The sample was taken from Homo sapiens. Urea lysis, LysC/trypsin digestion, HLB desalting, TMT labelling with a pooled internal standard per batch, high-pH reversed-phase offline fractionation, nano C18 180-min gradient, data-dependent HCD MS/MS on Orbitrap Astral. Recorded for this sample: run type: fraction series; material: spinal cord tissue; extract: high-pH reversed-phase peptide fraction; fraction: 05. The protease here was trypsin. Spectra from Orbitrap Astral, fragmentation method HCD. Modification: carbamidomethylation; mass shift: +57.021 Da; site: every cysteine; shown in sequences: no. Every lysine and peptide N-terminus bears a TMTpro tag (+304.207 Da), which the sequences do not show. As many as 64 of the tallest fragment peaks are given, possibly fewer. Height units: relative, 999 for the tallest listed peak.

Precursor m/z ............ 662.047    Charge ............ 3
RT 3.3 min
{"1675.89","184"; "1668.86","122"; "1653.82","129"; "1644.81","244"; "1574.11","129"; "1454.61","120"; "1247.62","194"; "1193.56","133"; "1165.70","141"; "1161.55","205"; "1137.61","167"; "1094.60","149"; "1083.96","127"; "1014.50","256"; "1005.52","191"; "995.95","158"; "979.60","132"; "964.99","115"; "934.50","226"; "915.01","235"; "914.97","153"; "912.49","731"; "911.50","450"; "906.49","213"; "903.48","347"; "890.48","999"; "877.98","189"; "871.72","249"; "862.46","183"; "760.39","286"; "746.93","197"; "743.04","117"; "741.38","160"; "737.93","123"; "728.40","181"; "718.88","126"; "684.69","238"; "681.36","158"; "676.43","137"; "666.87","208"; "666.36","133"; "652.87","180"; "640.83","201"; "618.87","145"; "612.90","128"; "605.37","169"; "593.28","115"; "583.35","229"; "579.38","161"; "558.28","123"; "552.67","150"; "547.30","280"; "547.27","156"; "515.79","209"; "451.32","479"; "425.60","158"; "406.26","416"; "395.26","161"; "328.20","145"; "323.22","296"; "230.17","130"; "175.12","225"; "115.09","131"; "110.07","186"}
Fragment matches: 175.12 -> y1, 890.48 -> y8, 1005.52 -> y9, 1247.62 -> y11, 1165.70 -> b5, 583.35 -> b5^2, 618.87 -> b6^2, 746.93 -> b8^2, 328.20 -> y3-NH3, 558.28 -> y10-H2O^2, 737.93 -> b8-H2O^2
Putative peptide: KNQDAAQQFLGR
Estimated probability: 99%
Modified residues: only the fixed ones
Molecular formula: C74[13C]14H144N22[15N]4O25
Theoretical neutral mass: 1983.1147 Da
Share of listed intensity explained: 20%
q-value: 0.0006
Protein's organism: Homo sapiens
Order not shown by the fragments: N2-Q3, F9-G11